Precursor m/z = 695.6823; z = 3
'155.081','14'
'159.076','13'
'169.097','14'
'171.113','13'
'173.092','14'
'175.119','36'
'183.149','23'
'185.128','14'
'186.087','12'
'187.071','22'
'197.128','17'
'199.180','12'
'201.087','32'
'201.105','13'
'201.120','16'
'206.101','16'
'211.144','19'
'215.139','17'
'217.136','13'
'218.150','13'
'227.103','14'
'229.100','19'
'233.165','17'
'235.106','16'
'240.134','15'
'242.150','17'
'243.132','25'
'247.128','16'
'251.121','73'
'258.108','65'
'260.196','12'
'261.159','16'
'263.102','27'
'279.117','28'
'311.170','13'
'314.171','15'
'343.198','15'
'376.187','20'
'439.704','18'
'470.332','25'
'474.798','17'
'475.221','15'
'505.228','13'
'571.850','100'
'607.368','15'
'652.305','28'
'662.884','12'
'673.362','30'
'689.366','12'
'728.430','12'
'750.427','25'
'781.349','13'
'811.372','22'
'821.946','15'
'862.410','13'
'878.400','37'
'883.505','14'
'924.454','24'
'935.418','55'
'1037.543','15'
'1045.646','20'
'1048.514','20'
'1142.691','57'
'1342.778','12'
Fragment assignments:
- 175.119: y1 +R
- 652.305: y6
- 781.349: y7 +E
- 878.400: y8 +P
- 439.704: y8++
- 935.418: y9 +G
- 1048.514: y10 +I
- 673.362: y13++ +AIL
- 159.076: b2 +TG
- 811.372: b9
- 924.454: b10 +I
- 1037.543: b11 +L
Best hit: TGGPSGPWAILIGPEGGFSER - 99%
Molecular formula: C94H141N25O29 | Explained intensity: 22% | Cleavages seen: 10 of 20 | Neutral mass: 2084.025 Da | Residues the ladder does not order: T1-G2, G3-W8, G16-E20

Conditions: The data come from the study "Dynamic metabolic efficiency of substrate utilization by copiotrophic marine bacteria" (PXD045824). Species in the dataset: Alteromonas macleodii and Ruegeria pomeroyi DSS-3. The sample: strain: DSS-3; material: cells; medium: glucose + acetate. The sample was digested using trypsin. Measured on Orbitrap Fusion.